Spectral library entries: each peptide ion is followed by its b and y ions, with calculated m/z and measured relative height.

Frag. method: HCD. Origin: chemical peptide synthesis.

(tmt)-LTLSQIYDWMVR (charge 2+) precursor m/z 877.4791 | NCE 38
> 175.119 51.0 (y(1)+),
> 274.187 4.0 (y(2)+),
> 343.254 38.0 (b(1)+),
> 405.228 8.0 (y(3)+),
> 444.302 28.0 (b(2)+),
> 557.386 16.0 (b(3)+),
> 591.307 100.0 (y(4)+),
> 644.418 14.0 (b(4)+),
> 706.334 5.0 (y(5)+),
> 772.477 30.0 (b(5)+),
> 869.397 8.0 (y(6)+),
> 885.561 16.0 (b(6)+),
> 1163.651 36.0 (b(8)+),
> 1197.572 17.0 (y(9)+),
> 1310.656 7.0 (y(10)+),
> 1411.704 19.0 (y(11)+)

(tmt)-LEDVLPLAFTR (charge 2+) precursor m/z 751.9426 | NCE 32
> 175.119 40.0 (y(1)+),
> 276.167 6.0 (y(2)+),
> 343.254 42.0 (b(1)+),
> 423.235 6.0 (y(3)+),
> 472.297 30.0 (b(2)+),
> 494.272 5.0 (y(4)+),
> 587.324 100.0 (b(3)+),
> 607.356 2.0 (y(5)+),
> 686.392 37.0 (b(4)+),
> 704.409 35.0 (y(6)+),
> 799.476 73.0 (b(5)+),
> 817.493 16.0 (y(7)+),
> 896.529 3.0 (b(6)+),
> 916.561 53.0 (y(8)+),
> 1009.613 10.0 (b(7)+),
> 1031.588 17.0 (y(9)+),
> 1080.650 13.0 (b(8)+),
> 1160.631 25.0 (y(10)+),
> 1227.719 5.0 (b(9)+),
> 1328.766 7.0 (b(10)+)

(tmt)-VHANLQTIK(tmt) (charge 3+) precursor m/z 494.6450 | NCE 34
> 233.652 16.0 (b(2)++),
> 245.184 3.0 (y(2)++),
> 269.171 15.0 (b(3)++),
> 326.192 100.0 (b(4)++),
> 329.239 11.0 (b(1)+),
> 376.276 53.0 (y(1)+),
> 382.734 35.0 (b(5)++),
> 446.764 10.0 (b(6)++),
> 466.298 22.0 (b(2)+),
> 489.360 30.0 (y(2)+),
> 537.335 12.0 (b(3)+),
> 590.407 59.0 (y(3)+),
> 651.378 20.0 (b(4)+),
> 718.466 18.0 (y(4)+),
> 764.462 11.0 (b(5)+),
> 831.550 4.0 (y(5)+),
> 892.520 2.0 (b(6)+),
> 945.593 2.0 (y(6)+)

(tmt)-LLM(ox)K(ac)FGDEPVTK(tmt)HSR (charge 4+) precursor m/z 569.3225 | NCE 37
> 175.119 5.0 (y(1)+),
> 262.151 3.0 (y(2)+),
> 343.254 10.0 (b(1)+),
> 351.884 3.0 (y(7)+++),
> 387.243 8.0 (b(4)++),
> 399.210 4.0 (y(3)+),
> 429.261 8.0 (y(5)++),
> 456.338 27.0 (b(2)+),
> 478.796 3.0 (y(6)++),
> 527.322 64.0 (y(7)++),
> 591.843 40.0 (y(8)++),
> 603.374 18.0 (b(3)+),
> 649.357 15.0 (y(9)++),
> 677.867 100.0 (y(10)++),
> 751.402 31.0 (y(11)++),
> 773.479 22.0 (b(4)+),
> 836.454 6.0 (y(12)++),
> 857.515 3.0 (y(5)+),
> 920.548 1.0 (b(5)+),
> 1053.637 3.0 (y(7)+)

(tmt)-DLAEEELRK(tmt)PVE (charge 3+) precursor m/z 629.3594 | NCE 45
> 148.060 6.0 (y(1)+),
> 247.129 10.0 (y(2)+),
> 344.182 19.0 (y(3)+),
> 345.197 100.0 (b(1)+),
> 429.274 5.0 (y(5)++),
> 458.281 48.0 (b(2)+),
> 485.816 30.0 (y(6)++),
> 529.318 56.0 (b(3)+),
> 550.337 6.0 (y(7)++),
> 593.319 8.0 (b(8)++),
> 614.859 6.0 (y(8)++),
> 658.361 49.0 (b(4)+),
> 679.380 5.0 (y(9)++),
> 701.440 11.0 (y(4)+),
> 714.898 3.0 (y(10)++),
> 771.440 8.0 (y(11)++),
> 771.948 7.0 (b(9)++),
> 787.404 31.0 (b(5)+),
> 916.446 21.0 (b(6)+),
> 1029.530 7.0 (b(7)+),
> 1099.667 1.0 (y(7)+),
> 1185.631 4.0 (b(8)+),
> 1228.710 2.0 (y(8)+),
> 1428.790 2.0 (y(10)+)